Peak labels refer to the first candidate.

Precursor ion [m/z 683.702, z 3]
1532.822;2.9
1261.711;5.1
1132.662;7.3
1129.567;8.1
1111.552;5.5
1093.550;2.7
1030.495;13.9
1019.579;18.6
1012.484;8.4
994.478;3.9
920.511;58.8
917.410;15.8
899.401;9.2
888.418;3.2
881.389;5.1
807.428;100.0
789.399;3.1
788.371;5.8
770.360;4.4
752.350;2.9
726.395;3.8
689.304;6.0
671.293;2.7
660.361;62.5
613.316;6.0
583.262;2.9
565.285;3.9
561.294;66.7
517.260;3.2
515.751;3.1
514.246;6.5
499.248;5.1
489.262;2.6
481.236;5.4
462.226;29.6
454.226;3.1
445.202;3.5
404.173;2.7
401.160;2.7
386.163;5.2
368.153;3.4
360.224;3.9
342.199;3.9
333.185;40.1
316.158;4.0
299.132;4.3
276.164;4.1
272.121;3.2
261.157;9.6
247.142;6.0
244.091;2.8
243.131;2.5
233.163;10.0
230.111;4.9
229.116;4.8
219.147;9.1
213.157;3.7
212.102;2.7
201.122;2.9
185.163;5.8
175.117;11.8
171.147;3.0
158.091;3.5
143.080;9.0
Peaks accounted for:
- b2, 143.080
- y1-NH3, 158.091
- y1, 175.117
- LV-CO internal, 185.163
- SI internal, 201.122
- b3-H2O, 212.102
- LV internal, 213.157
- FV-CO internal, 219.147
- VE internal, 229.116
- b3, 230.111
- IF-CO internal, 233.163
- EL internal, 243.131
- FV internal, 247.142
- IF internal, 261.157
- GDV internal, 272.121
- y2, 276.164
- b4-H2O, 299.132
- y3-NH3, 316.158
- y3, 333.185
- VEL internal, 342.199
- VIF internal, 360.224
- b5-H2O, 386.163
- GDVE internal, 401.160
- b5, 404.173
- y4-NH3, 445.202
- y4, 462.226
- a6, 489.262
- b6-H2O, 499.248
- b6, 517.260
- y5, 561.294
- y6, 660.361
- b8-H2O, 671.293
- b8, 689.304
- b9-H2O, 770.360
- b9, 788.371
- y7, 807.428
- b10-H2O, 899.401
- b10, 917.410
- y8, 920.511
- b11-H2O, 1012.484
- y9, 1019.579
- b11, 1030.495
- b12-H2O, 1111.552
- b12, 1129.567
- y10, 1132.662
- y11, 1261.711
- y14, 1532.822
Ranked matches:
  AASSSIGDVELVIFVVEGTR	confident
Modified residues: none | Calculated monoisotopic mass: 2048.0790 Da | Backbone bonds with an ion: 16 of 19 | Neutral mass: 2048.084 Da | Order taken from the database: G7-D8

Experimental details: The digestion used trypsin. Fragmentation by HCD.